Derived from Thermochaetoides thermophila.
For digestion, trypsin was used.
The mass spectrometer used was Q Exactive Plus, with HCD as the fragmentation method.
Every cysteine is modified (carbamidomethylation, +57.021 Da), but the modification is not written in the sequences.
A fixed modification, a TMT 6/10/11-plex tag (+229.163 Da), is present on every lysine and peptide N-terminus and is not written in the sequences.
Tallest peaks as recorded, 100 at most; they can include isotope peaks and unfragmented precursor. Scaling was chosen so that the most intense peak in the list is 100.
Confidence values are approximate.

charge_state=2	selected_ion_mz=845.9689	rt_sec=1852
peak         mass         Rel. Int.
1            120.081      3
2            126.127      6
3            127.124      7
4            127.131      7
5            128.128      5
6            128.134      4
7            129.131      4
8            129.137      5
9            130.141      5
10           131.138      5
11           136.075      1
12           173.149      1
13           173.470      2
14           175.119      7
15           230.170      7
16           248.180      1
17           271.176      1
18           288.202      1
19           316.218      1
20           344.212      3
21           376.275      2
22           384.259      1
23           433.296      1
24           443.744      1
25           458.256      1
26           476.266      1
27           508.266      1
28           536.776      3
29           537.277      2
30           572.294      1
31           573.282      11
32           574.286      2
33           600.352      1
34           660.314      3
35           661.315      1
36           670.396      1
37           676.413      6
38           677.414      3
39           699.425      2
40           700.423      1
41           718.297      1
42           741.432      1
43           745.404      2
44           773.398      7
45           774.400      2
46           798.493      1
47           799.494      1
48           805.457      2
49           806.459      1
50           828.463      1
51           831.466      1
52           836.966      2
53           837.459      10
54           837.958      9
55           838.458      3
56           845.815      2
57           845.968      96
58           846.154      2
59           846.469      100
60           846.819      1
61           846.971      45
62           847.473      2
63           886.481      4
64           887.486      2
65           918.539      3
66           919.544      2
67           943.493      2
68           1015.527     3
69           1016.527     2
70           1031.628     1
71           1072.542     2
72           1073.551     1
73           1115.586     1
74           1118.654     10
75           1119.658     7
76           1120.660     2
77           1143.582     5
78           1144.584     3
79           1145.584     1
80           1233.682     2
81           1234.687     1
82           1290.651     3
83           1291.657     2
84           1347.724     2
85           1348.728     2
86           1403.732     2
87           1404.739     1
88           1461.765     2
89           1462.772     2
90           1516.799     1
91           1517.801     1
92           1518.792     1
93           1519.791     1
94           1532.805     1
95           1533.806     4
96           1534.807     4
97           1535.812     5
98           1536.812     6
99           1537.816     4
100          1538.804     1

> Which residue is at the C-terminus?
R, arginine.

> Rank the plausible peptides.
1. NNDSIIEGAFLIR	0.99

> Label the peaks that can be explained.
120.081 imm. F; 126.127 reporter ion; 127.124 reporter ion; 127.131 reporter ion; 128.128 reporter ion; 128.134 reporter ion; 129.131 reporter ion; 129.137 reporter ion; 130.141 reporter ion; 131.138 reporter ion; 175.119 y1; 230.170 intact tag; 271.176 y2-NH3; 288.202 y2; 316.218 a1; 344.212 b1; 384.259 y3-NH3; 458.256 b2; 573.282 b3; 574.286 b3 isotope; 660.314 b4; 661.315 b4 isotope; 676.413 y6; 677.414 y6 isotope; 745.404 a5; 773.398 b5; 774.400 b5 isotope; 805.457 y7; 806.459 y7 isotope; 836.966 prec-H2O++; 837.459 prec-NH3++; 837.958 prec-NH3++ isotope; 838.458 prec-NH3++ 2nd isotope; 845.968 prec++; 846.469 prec++ isotope; 846.971 prec++ 2nd isotope; 847.473 prec++ 3rd isotope; 886.481 b6; 887.486 b6 isotope; 918.539 y8; 919.544 y8 isotope; 1015.527 b7; 1016.527 b7 isotope; 1031.628 y9; 1072.542 b8; 1073.551 b8 isotope; 1115.586 a9; 1118.654 y10; 1119.658 y10 isotope; 1120.660 y10 2nd isotope; 1143.582 b9; 1144.584 b9 isotope; 1145.584 b9 2nd isotope; 1233.682 y11; 1234.687 y11 isotope; 1290.651 b10; 1291.657 b10 isotope; 1347.724 y12; 1348.728 y12 isotope; 1403.732 b11; 1404.739 b11 isotope
Likely co-fragmented peptide: VGVDVEDISAINTDNDTFLDR, charge 3, m/z 846.43; its peaks: 600.352 b4; 699.425 b5; 828.463 b6; 943.493 b7